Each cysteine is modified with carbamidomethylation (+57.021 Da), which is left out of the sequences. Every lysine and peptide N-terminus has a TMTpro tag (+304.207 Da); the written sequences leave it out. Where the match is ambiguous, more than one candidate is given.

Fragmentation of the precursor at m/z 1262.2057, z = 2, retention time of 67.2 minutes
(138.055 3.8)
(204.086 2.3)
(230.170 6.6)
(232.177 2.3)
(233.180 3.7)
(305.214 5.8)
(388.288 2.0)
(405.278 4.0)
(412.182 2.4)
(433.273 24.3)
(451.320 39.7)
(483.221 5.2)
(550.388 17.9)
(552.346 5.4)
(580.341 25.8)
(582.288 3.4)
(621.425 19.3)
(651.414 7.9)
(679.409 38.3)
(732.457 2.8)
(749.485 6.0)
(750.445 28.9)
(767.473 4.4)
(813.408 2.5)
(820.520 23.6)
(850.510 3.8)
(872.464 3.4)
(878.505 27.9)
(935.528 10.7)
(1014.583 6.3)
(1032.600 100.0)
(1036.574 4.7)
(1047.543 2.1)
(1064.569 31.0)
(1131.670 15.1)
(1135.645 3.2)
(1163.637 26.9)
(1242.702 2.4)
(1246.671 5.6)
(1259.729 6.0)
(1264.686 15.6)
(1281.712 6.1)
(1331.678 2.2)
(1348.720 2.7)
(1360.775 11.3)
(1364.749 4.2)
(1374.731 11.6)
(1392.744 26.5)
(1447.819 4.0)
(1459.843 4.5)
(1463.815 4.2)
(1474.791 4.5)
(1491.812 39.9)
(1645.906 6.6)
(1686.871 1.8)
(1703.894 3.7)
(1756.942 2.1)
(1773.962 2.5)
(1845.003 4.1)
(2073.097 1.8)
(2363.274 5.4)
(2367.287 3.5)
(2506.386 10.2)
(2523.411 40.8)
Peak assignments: {"y1 +K": 451.320, "y2 +V": 550.388, "y3 +A": 621.425, "y4 +Q": 749.485, "y5 +A": 820.520, "y7 +PD": 1032.600, "y8 +V": 1131.670, "y9 +Q": 1259.729, "y10 +T": 1360.775, "y11 +V": 1459.843, "y13 +GE": 1645.906, "y14 +Q": 1773.962, "y15 +A": 1845.003, "b1 +Q": 433.273, "b2 +F": 580.341, "b3 +V": 679.409, "b4 +A": 750.445, "b5 +Q": 878.505, "b6 +G": 935.528, "b7 +E": 1064.569, "b8 +V": 1163.637, "b9 +T": 1264.686, "b10 +Q": 1392.744, "b11 +V": 1491.812, "b13 +PD": 1703.894, "b17": 2073.097, "y4-NH3": 732.457, "y7-H2O": 1014.583, "y9-NH3": 1242.702, "b7-NH3": 1047.543, "b9-H2O": 1246.671, "b10-H2O": 1374.731, "b11-NH3": 1474.791, "b13-NH3": 1686.871, "a1": 405.278, "a2": 552.346, "a3": 651.414, "a5": 850.510, "a7": 1036.574, "a8": 1135.645, "a10": 1364.749, "a11": 1463.815, "precursor": 2523.411, "internal PDAQ": 412.182, "internal PDAQA": 483.221, "internal PDAQAV": 582.288, "tag ion": 305.214}
Best hit: QFVAQGEVTQVPDAQAVK
Match confidence: confident, 99%
Modifications: only the fixed ones; Molecular formula: C100[13C]14H185N25[15N]4O34; Calculated monoisotopic mass: 2522.3990 Da; Precursor mass error: -0.8 ppm; Bond coverage: 16 of 17; From protein: Leucine-rich repeat LGI family, member 3 (Lgi3, D3ZN61); Protein positions: 410-427; Protein's organism: Rattus norvegicus

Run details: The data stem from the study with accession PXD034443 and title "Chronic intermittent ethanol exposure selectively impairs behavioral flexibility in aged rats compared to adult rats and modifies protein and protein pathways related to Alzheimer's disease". Source species: Rattus norvegicus. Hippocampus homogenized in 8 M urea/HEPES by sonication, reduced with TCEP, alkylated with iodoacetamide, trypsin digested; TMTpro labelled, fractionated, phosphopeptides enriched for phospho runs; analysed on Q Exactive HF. Sample details: material: hippocampus; time: aged (70 weeks old at start); tmt mix: ethanol gavage and water gavage rats; fraction: 24. Proteins were proteolysed with trypsin. For these measurements the instrument was Q Exactive HF.